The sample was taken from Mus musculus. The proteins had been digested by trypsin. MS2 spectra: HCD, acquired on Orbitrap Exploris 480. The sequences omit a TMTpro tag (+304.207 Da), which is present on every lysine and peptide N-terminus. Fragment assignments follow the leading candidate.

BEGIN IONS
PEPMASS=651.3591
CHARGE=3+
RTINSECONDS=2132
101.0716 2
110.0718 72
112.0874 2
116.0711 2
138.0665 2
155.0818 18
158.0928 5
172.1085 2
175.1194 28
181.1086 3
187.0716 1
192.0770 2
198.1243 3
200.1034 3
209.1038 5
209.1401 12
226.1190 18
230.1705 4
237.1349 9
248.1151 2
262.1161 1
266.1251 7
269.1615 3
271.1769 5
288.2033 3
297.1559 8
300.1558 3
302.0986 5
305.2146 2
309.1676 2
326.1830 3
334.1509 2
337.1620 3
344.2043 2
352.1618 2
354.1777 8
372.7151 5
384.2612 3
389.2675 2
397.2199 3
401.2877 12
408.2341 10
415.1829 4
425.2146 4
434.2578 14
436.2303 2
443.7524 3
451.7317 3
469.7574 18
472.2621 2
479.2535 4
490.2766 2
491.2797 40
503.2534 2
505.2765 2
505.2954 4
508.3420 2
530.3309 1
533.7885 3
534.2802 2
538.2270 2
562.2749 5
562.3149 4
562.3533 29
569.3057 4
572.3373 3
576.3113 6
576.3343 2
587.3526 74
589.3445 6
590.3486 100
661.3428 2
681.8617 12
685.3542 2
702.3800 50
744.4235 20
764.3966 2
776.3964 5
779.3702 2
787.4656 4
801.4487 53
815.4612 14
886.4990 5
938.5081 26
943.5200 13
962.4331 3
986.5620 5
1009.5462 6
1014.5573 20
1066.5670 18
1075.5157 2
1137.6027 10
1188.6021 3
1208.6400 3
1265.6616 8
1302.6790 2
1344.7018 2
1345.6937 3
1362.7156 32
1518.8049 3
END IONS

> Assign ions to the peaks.
175.1194 y1+; 288.2033 y2+; 401.2877 y3+; 530.3309 y4+; 587.3526 y5+; 702.3800 y6+; 801.4487 y7+; 938.5081 y8+; 469.7574 y8++; 1009.5462 y9+; 505.2765 y9++; 1066.5670 y10+; 533.7885 y10++; 1137.6027 y11+; 569.3057 y11++; 1208.6400 y12+; 1265.6616 y13+; 1362.7156 y14+; 681.8617 y14++; 1518.8049 y16+; 434.2578 b1+; 491.2797 b2+; 590.3486 b3+; 744.4235 b5+; 815.4612 b6+; 886.4990 b7+; 943.5200 b8+; 1014.5573 b9+; 576.3113 b10++; 776.3964 b14++; 158.0928 y1-NH3+; 271.1769 y2-NH3+; 384.2612 y3-NH3+; 685.3542 y6-NH3+; 1344.7018 y14-H2O+; 1345.6937 y14-NH3+; 572.3373 b3-H2O+; 562.3533 a3+; 787.4656 a6+; 986.5620 a9+; 155.0818 int. PG; 181.1086 int. AH-CO; 187.0716 int. GE; 200.1034 int. GAA; 209.1038 int. AH; 209.1401 int. HV-CO; 226.1190 int. PGA; 237.1349 int. HV; 266.1251 int. GAH; 297.1559 int. PGAA; 300.1558 int. GEL; 302.0986 int. DGE; 337.1620 int. AGAH; 352.1618 int. HVD; 354.1777 int. PGAAG; 415.1829 int. DGEL; 425.2146 int. PGAAGA; 110.0718 immonium H; 112.0874 immonium R-NH3; 305.2146 whole tag

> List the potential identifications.
EGVPGAAGAHVDGELLR, 99%

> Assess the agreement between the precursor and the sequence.
The m/z calculates to 651.3555, so the error is +5.5 ppm.

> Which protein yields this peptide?
GRIP1-associated protein 1 (Gripap1, Q8VD04), residues 119 to 135.

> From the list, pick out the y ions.
y1, y2, y3, y4, y5, y6, y7, y8, y9, y10, y11, y12, y13, y14 and y16.

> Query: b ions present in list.
b1, b2, b3, b5, b6, b7, b8, b9, b10 and b14.